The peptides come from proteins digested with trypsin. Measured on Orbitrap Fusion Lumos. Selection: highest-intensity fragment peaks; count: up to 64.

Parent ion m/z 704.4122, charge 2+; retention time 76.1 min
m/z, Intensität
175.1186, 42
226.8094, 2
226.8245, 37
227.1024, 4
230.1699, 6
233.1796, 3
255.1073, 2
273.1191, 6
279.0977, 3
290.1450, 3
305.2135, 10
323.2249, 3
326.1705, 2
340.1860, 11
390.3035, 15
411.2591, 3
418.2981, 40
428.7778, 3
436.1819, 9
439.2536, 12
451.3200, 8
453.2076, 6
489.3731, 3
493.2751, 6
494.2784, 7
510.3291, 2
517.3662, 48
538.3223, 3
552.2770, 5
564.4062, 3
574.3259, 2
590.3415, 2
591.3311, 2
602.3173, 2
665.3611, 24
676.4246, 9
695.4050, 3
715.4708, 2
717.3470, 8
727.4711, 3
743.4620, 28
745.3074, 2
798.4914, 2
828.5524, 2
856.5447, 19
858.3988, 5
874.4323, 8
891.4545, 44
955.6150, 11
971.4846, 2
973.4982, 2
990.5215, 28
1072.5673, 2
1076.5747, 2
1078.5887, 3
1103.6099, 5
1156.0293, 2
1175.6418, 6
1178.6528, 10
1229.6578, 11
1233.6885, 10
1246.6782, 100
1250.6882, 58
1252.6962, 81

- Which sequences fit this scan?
  [TMTpro]-IVPELVYDR, 99%

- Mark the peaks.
  b2 517.3662, y7 891.4545, y1 175.1186, b1 418.2981, b4 743.4620, y8 990.5215, y5 665.3611, b5 856.5447, a1 390.3035, VPEL internal 439.2536, b6 955.6150, PEL internal 340.1860, cleaved tag 305.2135, y3-NH3 436.1819, y7-NH3 874.4323, PELVYD internal 717.3470, y2-NH3 273.1191, y3 453.2076, y4 552.2770, PE internal 227.1024, y2 290.1450, precursor-H2O++ 695.4050, a2 489.3731, YD internal 279.0977, PELVY internal 602.3173, a4 715.4708, y8-NH3 973.4982, a5 828.5524, VPE internal 326.1705

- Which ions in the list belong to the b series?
  b1, b2, b4, b5 and b6.